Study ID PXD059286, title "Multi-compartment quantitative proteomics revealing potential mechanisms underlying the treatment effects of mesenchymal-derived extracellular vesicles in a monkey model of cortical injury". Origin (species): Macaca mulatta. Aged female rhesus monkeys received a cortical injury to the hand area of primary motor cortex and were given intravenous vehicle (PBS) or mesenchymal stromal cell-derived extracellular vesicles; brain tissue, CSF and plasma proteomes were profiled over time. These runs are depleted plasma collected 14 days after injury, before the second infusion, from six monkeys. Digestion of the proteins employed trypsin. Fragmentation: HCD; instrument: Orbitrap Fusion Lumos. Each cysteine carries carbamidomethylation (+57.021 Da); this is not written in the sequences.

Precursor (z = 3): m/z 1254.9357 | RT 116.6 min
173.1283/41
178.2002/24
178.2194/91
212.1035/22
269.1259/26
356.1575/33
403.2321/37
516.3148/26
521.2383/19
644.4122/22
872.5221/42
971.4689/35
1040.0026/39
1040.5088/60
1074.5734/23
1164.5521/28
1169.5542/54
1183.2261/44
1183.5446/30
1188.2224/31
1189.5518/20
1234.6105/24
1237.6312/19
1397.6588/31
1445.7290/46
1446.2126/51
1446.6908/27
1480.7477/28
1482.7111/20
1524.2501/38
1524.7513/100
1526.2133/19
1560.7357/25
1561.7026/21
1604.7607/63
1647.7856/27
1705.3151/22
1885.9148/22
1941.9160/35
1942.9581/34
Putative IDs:
* SLGPNSCSAN[Ammonia-loss]GPGLYLIHGPNLYCYSDVEKLNAAK 35%
Measured neutral mass: 3761.785 Da
Matched peaks: 173.1283 -> a2; 212.1035 -> int GPG; 269.1259 -> int GPN; 356.1575 -> int GPNS; 403.2321 -> y4; 516.3148 -> y5; 644.4122 -> y6; 872.5221 -> y8; 971.4689 -> y17++; 1040.0026 -> y18++; 1040.5088 -> y18++ isotope; 1074.5734 -> y10; 1183.5446 -> b23++; 1188.2224 -> y33+++; 1234.6105 -> y21++; 1237.6312 -> y11; 1397.6588 -> y12; 1480.7477 -> y27++; 1524.2501 -> y28++; 1524.7513 -> y28++ isotope; 1560.7357 -> y13; 1647.7856 -> y30++; 1941.9160 -> y17